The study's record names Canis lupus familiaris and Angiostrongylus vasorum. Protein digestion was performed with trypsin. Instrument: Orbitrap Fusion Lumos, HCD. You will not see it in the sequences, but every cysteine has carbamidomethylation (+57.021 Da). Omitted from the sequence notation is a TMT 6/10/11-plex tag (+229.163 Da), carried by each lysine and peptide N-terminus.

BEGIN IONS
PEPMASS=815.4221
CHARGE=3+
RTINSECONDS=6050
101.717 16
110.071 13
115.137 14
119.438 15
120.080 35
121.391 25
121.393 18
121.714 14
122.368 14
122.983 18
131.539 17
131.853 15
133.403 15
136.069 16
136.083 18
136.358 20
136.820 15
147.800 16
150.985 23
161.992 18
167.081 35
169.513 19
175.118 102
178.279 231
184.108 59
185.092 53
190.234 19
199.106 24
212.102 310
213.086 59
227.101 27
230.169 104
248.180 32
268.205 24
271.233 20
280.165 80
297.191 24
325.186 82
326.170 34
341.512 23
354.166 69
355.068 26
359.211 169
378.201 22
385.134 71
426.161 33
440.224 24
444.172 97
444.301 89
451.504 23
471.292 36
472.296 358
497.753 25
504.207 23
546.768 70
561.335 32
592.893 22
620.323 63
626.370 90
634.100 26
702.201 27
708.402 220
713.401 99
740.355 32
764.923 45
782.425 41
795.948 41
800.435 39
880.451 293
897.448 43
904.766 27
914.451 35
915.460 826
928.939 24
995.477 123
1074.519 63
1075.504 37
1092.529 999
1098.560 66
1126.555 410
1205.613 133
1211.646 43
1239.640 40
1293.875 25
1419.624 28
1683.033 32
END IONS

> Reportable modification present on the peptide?
No modification to report.

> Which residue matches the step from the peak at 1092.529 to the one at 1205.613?
The match is leucine or isoleucine (L/I): gap 113.084, residue mass 113.084.

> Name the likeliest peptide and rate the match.
EIPGSSDPNIIPDGDFSSLVR
Estimated probability: 99%

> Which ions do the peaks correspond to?
120.080,immonium F
175.118,y1
184.108,int. PN-CO
185.092,int. DP-CO
212.102,int. PN
213.086,int. DP
230.169,intact tag
325.186,int. PNI
326.170,int. IPD
359.211,b1
385.134,int. PDGD
444.172,int. PGSSD
444.301,a2
472.296,b2
546.768,y10(2+)
561.335,y5
626.370,b4
708.402,y6
713.401,b5
782.425,b6-H2O
800.435,b6
880.451,y8
897.448,b7-H2O
915.460,b7
995.477,y9
1074.519,y10-H2O
1075.504,y10-NH3
1092.529,y10
1098.560,a9
1126.555,b9
1205.613,y11
1211.646,a10
1239.640,b10

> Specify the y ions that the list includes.
y1, y5, y6, y8, y9, y10 and y11.